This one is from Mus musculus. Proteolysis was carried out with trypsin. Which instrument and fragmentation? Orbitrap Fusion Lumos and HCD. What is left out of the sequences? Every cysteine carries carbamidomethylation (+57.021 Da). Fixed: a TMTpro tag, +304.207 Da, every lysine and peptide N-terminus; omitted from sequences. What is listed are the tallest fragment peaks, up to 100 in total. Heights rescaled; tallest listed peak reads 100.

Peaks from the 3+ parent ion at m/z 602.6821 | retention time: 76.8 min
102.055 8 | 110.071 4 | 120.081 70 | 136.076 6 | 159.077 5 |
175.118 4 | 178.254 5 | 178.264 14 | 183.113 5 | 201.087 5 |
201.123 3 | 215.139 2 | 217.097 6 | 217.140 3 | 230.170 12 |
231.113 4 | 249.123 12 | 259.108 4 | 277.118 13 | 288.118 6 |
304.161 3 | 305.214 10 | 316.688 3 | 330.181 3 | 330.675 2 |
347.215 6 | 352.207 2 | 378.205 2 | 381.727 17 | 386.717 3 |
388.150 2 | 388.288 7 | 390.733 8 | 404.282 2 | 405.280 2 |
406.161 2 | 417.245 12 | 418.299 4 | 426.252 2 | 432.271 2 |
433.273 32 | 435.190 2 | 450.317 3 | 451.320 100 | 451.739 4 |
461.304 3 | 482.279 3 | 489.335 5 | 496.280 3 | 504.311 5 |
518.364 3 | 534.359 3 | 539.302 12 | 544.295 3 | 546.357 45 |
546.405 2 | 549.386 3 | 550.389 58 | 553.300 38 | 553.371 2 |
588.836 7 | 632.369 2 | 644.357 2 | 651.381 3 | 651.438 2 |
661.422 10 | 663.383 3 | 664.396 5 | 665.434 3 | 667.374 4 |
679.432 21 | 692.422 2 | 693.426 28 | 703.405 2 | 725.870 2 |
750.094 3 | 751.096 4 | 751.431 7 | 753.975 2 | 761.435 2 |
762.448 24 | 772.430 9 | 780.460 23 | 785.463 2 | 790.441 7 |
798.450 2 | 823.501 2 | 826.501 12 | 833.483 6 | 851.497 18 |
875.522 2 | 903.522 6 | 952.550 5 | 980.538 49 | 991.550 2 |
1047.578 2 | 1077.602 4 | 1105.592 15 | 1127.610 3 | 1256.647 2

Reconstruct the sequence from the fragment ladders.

Taking the precursor at m/z 602.6821 with its charge of 3+, we get a neutral mass of 1805.024 Da.

Here is the y series, read from the C-terminus and starting from water plus a proton (19.018):
y1 451.320: +432.302 = K(+304.21)
y2 550.389: +99.069 = V
y3 679.432: +129.043 = E
y4 826.501: +147.069 = F
The whole peptide (MH+) lies 979.53 above the last y ion, matching residues not identified by this step

b series, read from the N-terminus, beginning at a proton (1.007):
b1 433.273: +432.266 = Q with the terminal +304.21
b2 546.357: +113.084 = L/I
b3 693.426: +147.069 = F
b4 780.460: +87.034 = S
b5 851.497: +71.037 = A
b6 980.538: +129.041 = E
b7 1127.610: +147.072 = F
b8 1256.647: +129.037 = E
MH+ - H2O - last b ion: 531.37 = a gap that could be K(+304.21) + V

The matched peptide is QIFSAEFEVK, calculated mass 1805.022 Da. The steps do not tell L from I, so the letters chosen there are not shown by the ladders.

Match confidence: 0.99
Identified fragments: {"y1": 451.320, "Imm-F": 120.081, "y2": 550.389, "b6": 980.538, "b2": 546.357, "b1": 433.273, "b3": 693.426, "b4-18": 762.448, "b4": 780.460, "y3": 679.432, "b5": 851.497, "internal-EF": 277.118, "internal-EF-28": 249.123, "y4": 826.501, "y3-18": 661.422, "intact tag": 305.214, "Imm-E": 102.055, "internal-SAE": 288.118, "prec^2+": 903.522, "b5-18": 833.483, "internal-SA": 159.077, "internal-AE": 201.087, "internal-EF-18": 259.108, "b7": 1127.610, "a3": 665.434, "a2": 518.364, "a5": 823.501, "a1": 405.280, "internal-FSAE": 435.190, "internal-EFE-18": 388.150, "b8": 1256.647, "internal-EFE": 406.161}